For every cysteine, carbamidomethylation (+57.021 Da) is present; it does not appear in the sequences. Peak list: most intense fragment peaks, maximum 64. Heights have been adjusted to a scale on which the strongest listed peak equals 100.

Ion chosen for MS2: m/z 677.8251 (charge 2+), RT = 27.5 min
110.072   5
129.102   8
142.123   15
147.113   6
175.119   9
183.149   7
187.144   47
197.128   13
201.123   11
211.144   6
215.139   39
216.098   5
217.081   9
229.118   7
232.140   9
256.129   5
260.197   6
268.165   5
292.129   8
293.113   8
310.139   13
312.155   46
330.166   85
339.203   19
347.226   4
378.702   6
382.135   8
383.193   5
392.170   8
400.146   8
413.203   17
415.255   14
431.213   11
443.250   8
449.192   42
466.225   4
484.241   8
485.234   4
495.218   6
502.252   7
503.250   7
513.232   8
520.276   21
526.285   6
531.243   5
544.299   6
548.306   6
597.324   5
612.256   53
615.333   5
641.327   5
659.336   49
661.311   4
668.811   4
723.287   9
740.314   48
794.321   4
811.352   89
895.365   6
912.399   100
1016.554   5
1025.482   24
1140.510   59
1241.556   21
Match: ITDLTAQYGCGR
Estimated confidence: 99%
Lower-ranked matches: none close
Modifications: only the fixed ones
Formula: C56H91N17O20S
Share of listed intensity explained: 73%
Backbone bonds with an ion: 11 of 11
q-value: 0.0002
Protein match: Calcium-transporting ATPase (PSYICH_LOCUS15424, A0A9P0DBF1)
Precursor neutral mass: 1353.636 Da
Stretches of unproven order: none
Interpreted peaks:
110.072   5 "n/a"
129.102   8 "n/a"
142.123   15 "n/a"
147.113   6 "n/a"
175.119   9 "y(1)"
183.149   7 "n/a"
187.144   47 "a(2)"
197.128   13 "b(2)-18"
201.123   11 "internal-DL-28"
211.144   6 "n/a"
215.139   39 "b(2)"
216.098   5 "n/a"
217.081   9 "internal-TD"
229.118   7 "internal-DL"
232.140   9 "y(2)"
256.129   5 "n/a"
260.197   6 "n/a"
268.165   5 "n/a"
292.129   8 "internal-QY"
293.113   8 "n/a"
310.139   13 "n/a"
312.155   46 "b(3)-18"
330.166   85 "b(3)"
339.203   19 "n/a"
347.226   4 "n/a"
378.702   6 "n/a"
382.135   8 "n/a"
383.193   5 "n/a"
392.170   8 "y(3)"
400.146   8 "n/a"
413.203   17 "n/a"
415.255   14 "a(4)"
431.213   11 "internal-TDLT"
443.250   8 "b(4)"
449.192   42 "y(4)"
466.225   4 "n/a"
484.241   8 "n/a"
485.234   4 "n/a"
495.218   6 "n/a"
502.252   7 "n/a"
503.250   7 "n/a"
513.232   8 "n/a"
520.276   21 "n/a"
526.285   6 "b(5)-18"
531.243   5 "n/a"
544.299   6 "b(5)"
548.306   6 "n/a"
597.324   5 "b(6)-18"
612.256   53 "y(5)"
615.333   5 "b(6)"
641.327   5 "n/a"
659.336   49 "n/a"
661.311   4 "n/a"
668.811   4 "n/a"
723.287   9 "y(6)-17"
740.314   48 "y(6)"
794.321   4 "y(7)-17"
811.352   89 "y(7)"
895.365   6 "y(8)-17"
912.399   100 "y(8)"
1016.554   5 "n/a"
1025.482   24 "y(9)"
1140.510   59 "y(10)"
1241.556   21 "y(11)"

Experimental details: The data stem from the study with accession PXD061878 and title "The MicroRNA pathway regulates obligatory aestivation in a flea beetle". Taxon: Psylliodes chrysocephalus. Recorded for this sample: material: whole body, adult females (pool of 4). Proteins were proteolysed with trypsin. MS/MS on Q Exactive, fragmentation by HCD.